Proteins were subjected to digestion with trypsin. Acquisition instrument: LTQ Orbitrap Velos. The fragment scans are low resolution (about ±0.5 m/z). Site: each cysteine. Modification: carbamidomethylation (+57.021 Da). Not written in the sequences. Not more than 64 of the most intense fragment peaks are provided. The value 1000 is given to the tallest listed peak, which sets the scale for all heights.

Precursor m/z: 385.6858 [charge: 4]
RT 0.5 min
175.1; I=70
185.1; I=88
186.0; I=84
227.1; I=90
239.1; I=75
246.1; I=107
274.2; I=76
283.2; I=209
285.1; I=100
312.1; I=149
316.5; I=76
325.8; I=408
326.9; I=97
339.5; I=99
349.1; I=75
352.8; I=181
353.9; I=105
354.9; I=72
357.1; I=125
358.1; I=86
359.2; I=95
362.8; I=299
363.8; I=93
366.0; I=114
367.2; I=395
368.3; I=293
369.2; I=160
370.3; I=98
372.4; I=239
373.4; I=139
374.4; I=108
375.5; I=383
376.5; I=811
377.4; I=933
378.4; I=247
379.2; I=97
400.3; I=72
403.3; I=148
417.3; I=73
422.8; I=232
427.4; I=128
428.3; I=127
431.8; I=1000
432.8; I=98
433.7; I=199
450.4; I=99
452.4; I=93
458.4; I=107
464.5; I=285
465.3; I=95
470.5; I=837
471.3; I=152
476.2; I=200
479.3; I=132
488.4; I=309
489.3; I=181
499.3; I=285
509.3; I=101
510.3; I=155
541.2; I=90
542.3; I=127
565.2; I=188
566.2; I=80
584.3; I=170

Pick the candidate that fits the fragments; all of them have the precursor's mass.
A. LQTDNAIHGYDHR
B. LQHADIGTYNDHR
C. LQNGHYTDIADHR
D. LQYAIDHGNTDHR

Answer B: LQHADIGTYNDHR. Compare the matched b and y ions: 7 for A, 18 for B, 9 for C and 6 for D.

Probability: 0.99
Fragment assignments: 431.8: y7²⁺, 325.8: y8³⁺, 488.4: y8²⁺, 565.2: b5, 312.1: y2, 403.3: y6²⁺, 427.4: y3, 541.2: y4, 566.2: b5 isotope, 175.1: y1